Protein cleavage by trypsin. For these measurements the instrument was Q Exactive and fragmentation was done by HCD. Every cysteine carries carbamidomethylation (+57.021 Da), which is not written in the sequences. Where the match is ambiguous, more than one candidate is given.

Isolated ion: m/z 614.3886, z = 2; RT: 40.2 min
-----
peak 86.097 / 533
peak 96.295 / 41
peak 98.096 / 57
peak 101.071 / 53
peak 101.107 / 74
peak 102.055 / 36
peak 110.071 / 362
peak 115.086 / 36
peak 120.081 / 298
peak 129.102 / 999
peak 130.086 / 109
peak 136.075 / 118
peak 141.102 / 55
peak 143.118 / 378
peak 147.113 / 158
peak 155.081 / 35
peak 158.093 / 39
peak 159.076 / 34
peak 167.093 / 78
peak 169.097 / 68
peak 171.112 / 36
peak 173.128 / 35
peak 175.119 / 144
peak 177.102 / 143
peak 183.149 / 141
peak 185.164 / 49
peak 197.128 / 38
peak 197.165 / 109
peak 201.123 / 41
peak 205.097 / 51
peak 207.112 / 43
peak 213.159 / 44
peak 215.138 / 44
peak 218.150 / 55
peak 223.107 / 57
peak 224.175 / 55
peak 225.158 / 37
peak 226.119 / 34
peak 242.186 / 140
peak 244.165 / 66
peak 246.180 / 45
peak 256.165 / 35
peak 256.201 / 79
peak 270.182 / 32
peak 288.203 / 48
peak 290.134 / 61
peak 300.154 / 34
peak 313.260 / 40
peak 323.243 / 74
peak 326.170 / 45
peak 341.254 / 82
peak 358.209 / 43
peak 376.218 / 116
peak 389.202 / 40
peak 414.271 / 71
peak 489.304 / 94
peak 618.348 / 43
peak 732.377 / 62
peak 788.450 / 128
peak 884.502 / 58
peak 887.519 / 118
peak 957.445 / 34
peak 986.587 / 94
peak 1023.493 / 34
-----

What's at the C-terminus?
Residue: lysine (K).

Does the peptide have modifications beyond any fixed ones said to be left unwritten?
None.

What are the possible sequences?
KLVVGLEIGTAK, high

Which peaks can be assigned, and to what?
86.097 [imm. L/I]; 101.107 [a1]; 102.055 [imm. E]; 129.102 [y1-H2O]; 130.086 [y1-NH3]; 147.113 [y1]; 201.123 [y2-NH3]; 218.150 [y2]; 224.175 [b2-H2O]; 225.158 [b2-NH3]; 242.186 [b2]; 256.165 [int(VVG)]; 270.182 [int(VGL)]; 300.154 [int(GLE)]; 313.260 [a3]; 323.243 [b3-H2O]; 341.254 [b3]; 358.209 [y4-H2O]; 376.218 [y4]; 489.304 [y5]; 618.348 [y6]; 788.450 [y8]; 887.519 [y9]; 986.587 [y10]

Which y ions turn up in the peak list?
y1, y2, y4, y5, y6, y8, y9 and y10.

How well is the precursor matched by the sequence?
Calculated m/z 614.3872 implies an error of +2.3 ppm.

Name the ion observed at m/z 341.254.
It is b3 at m/z 341.254: the first 3 residues (KLV), charge 1+.

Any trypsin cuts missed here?
1 (after K1).